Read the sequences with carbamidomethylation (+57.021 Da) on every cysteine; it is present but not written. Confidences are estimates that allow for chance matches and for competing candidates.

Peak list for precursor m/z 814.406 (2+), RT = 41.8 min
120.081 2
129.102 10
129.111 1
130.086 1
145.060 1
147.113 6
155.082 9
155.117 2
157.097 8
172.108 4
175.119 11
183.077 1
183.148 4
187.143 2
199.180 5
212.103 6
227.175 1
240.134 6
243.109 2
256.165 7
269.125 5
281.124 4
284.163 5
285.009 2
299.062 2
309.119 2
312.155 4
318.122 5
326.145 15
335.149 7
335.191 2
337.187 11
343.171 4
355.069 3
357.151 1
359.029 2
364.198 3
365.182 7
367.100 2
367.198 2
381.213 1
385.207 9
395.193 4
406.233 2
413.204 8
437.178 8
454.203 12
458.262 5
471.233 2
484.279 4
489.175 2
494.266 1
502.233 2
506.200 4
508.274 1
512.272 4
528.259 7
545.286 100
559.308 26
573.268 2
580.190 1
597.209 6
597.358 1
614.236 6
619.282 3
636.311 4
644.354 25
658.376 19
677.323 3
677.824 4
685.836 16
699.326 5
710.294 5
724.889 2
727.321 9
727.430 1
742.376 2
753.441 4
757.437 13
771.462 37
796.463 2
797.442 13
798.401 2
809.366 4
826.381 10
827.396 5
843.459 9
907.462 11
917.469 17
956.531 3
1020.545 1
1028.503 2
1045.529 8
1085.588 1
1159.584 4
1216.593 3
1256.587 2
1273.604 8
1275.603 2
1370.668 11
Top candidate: [+43.0058]-TLPGGNQCIVPICR
Estimated confidence: 99%
PTMs: carbamylation on the N-terminus | Molecular formula: C67H114N22O21S2 | Calculated monoisotopic mass: 1626.7970 Da | Share of listed intensity explained: 45% | Measured neutral mass: 1626.797 Da
Fragment matches: 145.06 -> b1, 175.12 -> y1, 212.10 -> int(PGG), 240.13 -> b2-H2O, 318.12 -> y2-NH3, 326.15 -> int(PGGN), 335.15 -> y2, 337.19 -> b3-H2O, 357.15 -> int(GGNQ), 454.20 -> int(PGGNQ), 528.26 -> y4-NH3, 545.29 -> y4, 614.24 -> int(PGGNQC), 644.35 -> y5, 677.32 -> y12-NH3++, 677.82 -> y12-NH3++ M+1, 685.84 -> y12++, 742.38 -> y13++, 757.44 -> y6, 917.47 -> y7, 1028.50 -> y8-NH3, 1045.53 -> y8, 1216.59 -> y10, 1256.59 -> y11-NH3, 1273.60 -> y11, 1370.67 -> y12

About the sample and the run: The sample was obtained from Homo sapiens. Conditions of this sample: material: lung tissue; clinical group: lung squamous cell carcinoma tumor; method: label-free LC-MS/MS, Q Exactive, basic reversed-phase fractionation; fraction: bRPLC fraction 10. For digestion, trypsin was used. Which fragmentation method? HCD.